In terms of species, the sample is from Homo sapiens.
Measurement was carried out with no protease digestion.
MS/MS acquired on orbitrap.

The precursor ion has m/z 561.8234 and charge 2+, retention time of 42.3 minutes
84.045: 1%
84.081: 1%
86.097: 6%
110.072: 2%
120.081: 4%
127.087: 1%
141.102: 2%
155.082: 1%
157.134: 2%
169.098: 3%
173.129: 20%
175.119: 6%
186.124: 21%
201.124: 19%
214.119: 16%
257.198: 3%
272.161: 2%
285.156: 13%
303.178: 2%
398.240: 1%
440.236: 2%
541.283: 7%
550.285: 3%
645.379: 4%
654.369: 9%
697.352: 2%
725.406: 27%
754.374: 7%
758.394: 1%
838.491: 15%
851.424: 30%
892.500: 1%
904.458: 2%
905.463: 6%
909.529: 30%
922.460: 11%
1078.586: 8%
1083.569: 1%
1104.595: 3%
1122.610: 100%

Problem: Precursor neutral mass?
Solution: From (m/z − 1.00728) × 2 we get 1121.632 Da.

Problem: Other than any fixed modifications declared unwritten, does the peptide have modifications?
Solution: No, there is none to report.

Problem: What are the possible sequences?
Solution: NVAIALTHQR
Confidence in the match: confident

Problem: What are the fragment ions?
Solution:
y8	909.529
y6	725.406
a2	186.124
b2	214.119
y7	838.491
b3	285.156
y5	654.369
y4	541.283
imm. L/I	86.097
y1	175.119
y3	440.236
imm. H	110.072
y2	303.178
b4	398.240
y8-NH3	892.500
imm. Q-NH3	84.045

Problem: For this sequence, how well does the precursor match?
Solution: With a calculated m/z of 561.8225, the error comes to +1.5 ppm.

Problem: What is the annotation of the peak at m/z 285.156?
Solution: m/z 285.156: b3, the first 3 residues (NVA), charge 1+.

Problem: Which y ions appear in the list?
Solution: y1, y2, y3, y4, y5, y6, y7 and y8.

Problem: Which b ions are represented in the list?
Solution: b2, b3 and b4.